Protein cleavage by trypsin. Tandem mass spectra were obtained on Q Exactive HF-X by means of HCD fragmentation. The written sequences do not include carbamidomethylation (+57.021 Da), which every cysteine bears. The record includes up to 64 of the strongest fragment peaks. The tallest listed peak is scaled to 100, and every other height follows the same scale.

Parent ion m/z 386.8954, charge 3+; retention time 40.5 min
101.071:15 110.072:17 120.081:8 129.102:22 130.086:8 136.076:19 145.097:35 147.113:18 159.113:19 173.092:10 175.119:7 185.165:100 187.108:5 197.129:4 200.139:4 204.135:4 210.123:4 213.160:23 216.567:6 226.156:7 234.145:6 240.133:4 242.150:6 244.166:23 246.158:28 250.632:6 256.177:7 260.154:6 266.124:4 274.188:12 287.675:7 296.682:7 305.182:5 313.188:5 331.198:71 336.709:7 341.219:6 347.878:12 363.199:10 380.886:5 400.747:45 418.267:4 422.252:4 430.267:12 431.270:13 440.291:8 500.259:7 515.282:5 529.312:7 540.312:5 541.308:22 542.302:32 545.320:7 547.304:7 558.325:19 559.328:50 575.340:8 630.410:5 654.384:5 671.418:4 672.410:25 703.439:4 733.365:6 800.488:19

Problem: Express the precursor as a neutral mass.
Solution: Result 1157.664 Da; calc: (m/z − 1.00728) × 3.

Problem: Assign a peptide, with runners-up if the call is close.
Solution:
* TASVPKVETVK | 0.99

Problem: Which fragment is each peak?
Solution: [(400.75, "y(7) 2+"), (145.10, "a(2)"), (129.10, "y(1)-H2O"), (800.49, "y(7)"), (147.11, "y(1)"), (173.09, "b(2)"), (130.09, "y(1)-NH3"), (575.34, "y(5)"), (529.31, "y(10) 2+"), (703.44, "y(6)")]
Further peaks fit a co-eluting peptide: VIQVPSK (2+), giving b(2) 213.16, y(2) 234.15, y(3) 331.20, b(3) 341.22, y(4) 430.27, y(5) 558.33